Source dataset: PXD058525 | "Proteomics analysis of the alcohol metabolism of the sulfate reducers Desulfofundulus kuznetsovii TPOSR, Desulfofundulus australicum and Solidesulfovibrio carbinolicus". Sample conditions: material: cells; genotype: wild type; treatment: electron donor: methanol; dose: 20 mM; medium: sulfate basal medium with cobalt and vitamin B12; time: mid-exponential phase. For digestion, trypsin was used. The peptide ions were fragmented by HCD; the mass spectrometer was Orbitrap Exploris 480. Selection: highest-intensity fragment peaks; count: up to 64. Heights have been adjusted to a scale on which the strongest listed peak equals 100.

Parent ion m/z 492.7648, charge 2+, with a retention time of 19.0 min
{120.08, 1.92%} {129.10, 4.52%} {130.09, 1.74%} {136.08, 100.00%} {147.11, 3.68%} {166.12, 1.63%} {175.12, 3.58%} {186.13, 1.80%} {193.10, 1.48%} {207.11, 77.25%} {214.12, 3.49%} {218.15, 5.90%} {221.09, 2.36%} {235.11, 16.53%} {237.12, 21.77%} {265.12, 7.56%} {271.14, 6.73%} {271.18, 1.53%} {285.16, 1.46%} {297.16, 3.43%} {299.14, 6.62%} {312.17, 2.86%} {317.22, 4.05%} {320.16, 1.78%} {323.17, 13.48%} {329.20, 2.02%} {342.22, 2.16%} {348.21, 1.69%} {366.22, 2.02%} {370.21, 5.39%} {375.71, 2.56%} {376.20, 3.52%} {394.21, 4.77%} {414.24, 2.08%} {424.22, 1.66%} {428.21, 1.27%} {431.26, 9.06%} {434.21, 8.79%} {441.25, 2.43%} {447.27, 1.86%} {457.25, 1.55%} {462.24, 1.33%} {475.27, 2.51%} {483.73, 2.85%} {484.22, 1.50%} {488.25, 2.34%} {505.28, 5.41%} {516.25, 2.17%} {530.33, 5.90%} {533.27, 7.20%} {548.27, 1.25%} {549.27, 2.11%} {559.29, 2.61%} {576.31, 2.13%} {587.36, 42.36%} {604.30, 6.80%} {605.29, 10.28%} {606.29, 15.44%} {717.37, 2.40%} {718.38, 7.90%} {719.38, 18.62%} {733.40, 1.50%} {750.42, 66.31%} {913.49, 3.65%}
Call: AYYGVNVAK, probability 99%
PTMs: none; Formula: C46H69N11O13; Explained intensity: 68%; Cleavages seen: 8 of 8; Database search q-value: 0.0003; From protein: Chemotaxis protein CheV (C3Y92_00410, A0A4P6HHG0); Position in protein: 35-43; Neutral mass: 983.515 Da
Marked peaks:
m/z 147.11: y1 +K
m/z 218.15: y2 +A
m/z 317.22: y3 +V
m/z 431.26: y4 +N
m/z 530.33: y5 +V
m/z 587.36: y6 +G
m/z 750.42: y7 +Y
m/z 375.71: y7²⁺
m/z 913.49: y8 +Y
m/z 457.25: y8²⁺
m/z 235.11: b2 +AY
m/z 129.10: y1-H2O
m/z 130.09: y1-NH3
m/z 414.24: y4-NH3
m/z 733.40: y7-NH3
m/z 207.11: a2
m/z 186.13: internal VN-CO
m/z 193.10: internal YG-CO
m/z 214.12: internal VN
m/z 221.09: internal YG
m/z 271.14: internal GVN
m/z 285.16: internal NVA
m/z 320.16: internal YGV
m/z 370.21: internal GVNV
m/z 434.21: internal YGVN
m/z 136.08: immonium Y